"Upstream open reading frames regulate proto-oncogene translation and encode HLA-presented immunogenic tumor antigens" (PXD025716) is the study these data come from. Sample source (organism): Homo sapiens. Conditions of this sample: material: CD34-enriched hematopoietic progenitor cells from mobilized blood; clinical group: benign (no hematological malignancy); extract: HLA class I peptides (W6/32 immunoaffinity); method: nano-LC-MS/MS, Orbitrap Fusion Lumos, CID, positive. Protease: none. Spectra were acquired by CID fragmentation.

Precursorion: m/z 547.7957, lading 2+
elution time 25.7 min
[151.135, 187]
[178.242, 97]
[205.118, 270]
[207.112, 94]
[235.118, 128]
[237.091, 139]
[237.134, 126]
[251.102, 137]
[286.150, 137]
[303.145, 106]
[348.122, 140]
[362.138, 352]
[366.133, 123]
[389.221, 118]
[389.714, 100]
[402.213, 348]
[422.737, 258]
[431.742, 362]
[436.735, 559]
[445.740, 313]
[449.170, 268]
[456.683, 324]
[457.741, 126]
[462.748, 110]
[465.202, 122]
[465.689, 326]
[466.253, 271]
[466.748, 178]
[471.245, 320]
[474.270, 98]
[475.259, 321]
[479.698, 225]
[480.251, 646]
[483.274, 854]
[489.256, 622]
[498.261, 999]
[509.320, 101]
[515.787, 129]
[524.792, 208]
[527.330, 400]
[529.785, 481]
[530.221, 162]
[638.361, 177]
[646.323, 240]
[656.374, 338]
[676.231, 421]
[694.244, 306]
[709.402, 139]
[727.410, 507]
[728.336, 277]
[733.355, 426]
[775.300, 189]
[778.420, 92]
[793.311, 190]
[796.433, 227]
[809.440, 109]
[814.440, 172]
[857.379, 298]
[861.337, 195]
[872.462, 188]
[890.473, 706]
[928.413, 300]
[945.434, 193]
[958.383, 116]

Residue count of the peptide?
9 amino acid residues.

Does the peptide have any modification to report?
No, none.

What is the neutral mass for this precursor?
1093.577 Da, obtained as 2 × (m/z − 1.00728).

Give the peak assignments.
205.12 (y2), 286.15 (b2), 436.74 (b7-H2O++), 445.74 (b7++), 474.27 (y8-H2O++), 480.25 (b8-H2O++), 483.27 (y8++), 489.26 (b8++), 509.32 (b4-H2O), 527.33 (b4), 638.36 (b5-H2O), 656.37 (b5), 709.40 (b6-H2O), 727.41 (b6), 809.44 (y7), 872.46 (b7-H2O), 890.47 (b7)

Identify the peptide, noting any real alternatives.
ERLKEAYSV
Conf.: 99%
Probably co-isolated: HPNDDDVHF (2+), giving 235.12 (b2), 303.15 (y2), 402.21 (y3), 694.24 (b6), 793.31 (b7), 861.34 (y7), 958.38 (y8)